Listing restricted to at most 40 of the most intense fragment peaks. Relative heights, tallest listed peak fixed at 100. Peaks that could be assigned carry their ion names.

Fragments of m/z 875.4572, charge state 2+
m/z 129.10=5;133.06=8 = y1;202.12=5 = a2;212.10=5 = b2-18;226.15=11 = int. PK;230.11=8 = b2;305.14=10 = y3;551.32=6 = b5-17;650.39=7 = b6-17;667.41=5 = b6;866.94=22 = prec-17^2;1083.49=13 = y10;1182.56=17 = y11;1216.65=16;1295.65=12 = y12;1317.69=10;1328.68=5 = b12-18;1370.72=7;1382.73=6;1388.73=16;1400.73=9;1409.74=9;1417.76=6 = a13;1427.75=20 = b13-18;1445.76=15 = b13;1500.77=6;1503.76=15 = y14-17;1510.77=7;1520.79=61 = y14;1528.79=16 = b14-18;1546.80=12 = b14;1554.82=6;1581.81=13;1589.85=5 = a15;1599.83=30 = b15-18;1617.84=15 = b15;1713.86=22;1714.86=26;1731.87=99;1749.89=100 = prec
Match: QTPKIVADKDYSVTAN (prob. 90%)
Monoisotopic mass: 1748.8945 Da
Precursor mass error: +3.1 ppm
Bond coverage: 7 of 15
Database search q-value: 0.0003
Source protein: L-lactate dehydrogenase B chain (LDHB, Q5E9B1)
Precursor neutral mass: 1748.900 Da

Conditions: Sample origin: Bos taurus. The workflow contained no protease digestion step.